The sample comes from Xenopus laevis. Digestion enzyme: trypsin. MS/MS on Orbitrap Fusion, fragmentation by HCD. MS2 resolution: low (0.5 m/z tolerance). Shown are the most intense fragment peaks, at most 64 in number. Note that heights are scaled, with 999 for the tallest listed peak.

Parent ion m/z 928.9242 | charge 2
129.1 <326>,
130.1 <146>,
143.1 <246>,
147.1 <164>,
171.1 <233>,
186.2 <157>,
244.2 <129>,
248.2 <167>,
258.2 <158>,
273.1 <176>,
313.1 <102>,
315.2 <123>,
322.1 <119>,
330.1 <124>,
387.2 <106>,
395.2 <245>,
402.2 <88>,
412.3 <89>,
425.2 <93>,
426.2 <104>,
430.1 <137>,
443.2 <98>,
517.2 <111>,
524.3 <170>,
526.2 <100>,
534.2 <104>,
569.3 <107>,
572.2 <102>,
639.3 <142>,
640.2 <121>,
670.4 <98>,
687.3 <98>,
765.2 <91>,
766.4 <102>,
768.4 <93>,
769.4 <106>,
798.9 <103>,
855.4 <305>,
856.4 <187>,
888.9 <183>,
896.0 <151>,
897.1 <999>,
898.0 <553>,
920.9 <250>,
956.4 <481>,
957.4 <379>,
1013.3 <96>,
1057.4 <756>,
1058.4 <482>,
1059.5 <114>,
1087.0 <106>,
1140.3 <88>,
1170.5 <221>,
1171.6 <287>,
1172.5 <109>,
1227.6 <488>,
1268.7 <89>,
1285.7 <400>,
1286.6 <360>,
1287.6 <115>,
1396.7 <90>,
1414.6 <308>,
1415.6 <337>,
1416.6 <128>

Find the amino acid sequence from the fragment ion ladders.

At charge 2+, a precursor m/z of 928.9242 gives a neutral mass of 1855.834 Da.

y-ion ladder, read starting at the C-terminus, from H2O plus a proton (19.018):
y1 147.1: +128.1 = K/Q
y2 248.2: +101.1 = T
y3 395.2: +147.0 = F
y4 524.3: +129.1 = E
y5 639.3: +115.0 = D
y6 768.4: +129.1 = E
y7 855.4: +87.0 = S
y8 956.4: +101.0 = T
y9 1057.4: +101.0 = T
y10 1170.5: +113.1 = L/I
y11 1285.7: +115.2 = D
y12 1414.6: +128.9 = E
MH+ - last y ion: 442.2 = unidentified residues

b series, N-terminal residue first, counted from a proton (1.007):
b2 171.1: +170.1 = a mass that would fit A + V, or G + L/I
b3 258.2: +87.1 = S
b4 315.2: +57.0 = G
b5 443.2: +128.0 = K/Q
b6 572.2: +129.0 = E
b7 687.3: +115.1 = D

Result: [170.1 Da]SG(K/Q)EDLTTSEDEFT(K/Q), incomplete where a mass is shown. I and L are not distinguished.

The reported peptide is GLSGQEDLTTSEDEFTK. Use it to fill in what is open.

Gap 170.1 -> GL (170.106)
Total: 1855.832 Da calculated, 1855.834 Da from the precursor.

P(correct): 0.99
Labelled peaks: 129.1 -> y1-H2O, 143.1 -> a2, 147.1 -> y1, 171.1 -> b2, 248.2 -> y2, 258.2 -> b3, 315.2 -> b4, 395.2 -> y3, 425.2 -> b5-H2O, 426.2 -> b5-NH3, 443.2 -> b5, 524.3 -> y4, 572.2 -> b6, 639.3 -> y5, 670.4 -> b7-NH3, 687.3 -> b7, 768.4 -> y6, 855.4 -> y7, 856.4 -> y7+i, 956.4 -> y8, 1057.4 -> y9, 1058.4 -> y9+i, 1170.5 -> y10, 1285.7 -> y11, 1286.6 -> y11+i, 1414.6 -> y12, 1415.6 -> y12+i